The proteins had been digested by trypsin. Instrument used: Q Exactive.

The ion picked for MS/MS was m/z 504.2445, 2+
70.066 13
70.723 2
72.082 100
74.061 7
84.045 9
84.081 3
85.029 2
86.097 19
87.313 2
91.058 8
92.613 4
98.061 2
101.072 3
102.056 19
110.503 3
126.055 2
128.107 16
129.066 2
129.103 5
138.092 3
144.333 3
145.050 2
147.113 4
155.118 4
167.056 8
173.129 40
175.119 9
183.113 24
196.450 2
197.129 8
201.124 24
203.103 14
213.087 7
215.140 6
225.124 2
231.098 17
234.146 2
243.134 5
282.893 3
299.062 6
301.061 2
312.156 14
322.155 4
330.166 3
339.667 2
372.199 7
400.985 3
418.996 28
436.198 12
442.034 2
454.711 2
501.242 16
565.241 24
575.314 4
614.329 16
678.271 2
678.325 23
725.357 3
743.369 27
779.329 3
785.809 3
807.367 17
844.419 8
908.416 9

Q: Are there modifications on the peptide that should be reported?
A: Yes. Present: oxidation on M7.

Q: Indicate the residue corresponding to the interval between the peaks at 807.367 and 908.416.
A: Taking the difference yields 101.049, in agreement with threonine (T), residue mass 101.048.

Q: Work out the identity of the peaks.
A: 175.119 (y1+) | 322.155 (y2+) | 436.198 (y3+) | 565.241 (y4+) | 678.325 (y5+) | 339.667 (y5++) | 807.367 (y6+) | 908.416 (y7+) | 454.711 (y7++) | 201.124 (b2+) | 330.166 (b3+) | 372.199 (y3-CH4SO+) | 501.242 (y4-CH4SO+) | 614.329 (y5-CH4SO+) | 743.369 (y6-CH4SO+) | 844.419 (y7-CH4SO+) | 183.113 (b2-H2O+) | 312.156 (b3-H2O+) | 173.129 (a2+) | 203.103 (int TE-CO) | 213.087 (int TE-H2O) | 215.140 (int EI-CO) | 225.124 (int EI-H2O) | 231.098 (int TE) | 243.134 (int EI) | 72.082 (V immonium) | 74.061 (T immonium) | 84.045 (E-H2O immonium) | 86.097 (L/I immonium) | 102.056 (E immonium)

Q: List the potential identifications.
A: VTEIENM(+15.99)R
Reliability: 99%

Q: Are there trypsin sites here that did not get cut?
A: Missed cleavages: none.

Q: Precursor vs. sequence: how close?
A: That is an error of -0.9 ppm, since the calculated m/z is 504.2449.

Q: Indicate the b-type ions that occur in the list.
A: b2 and b3.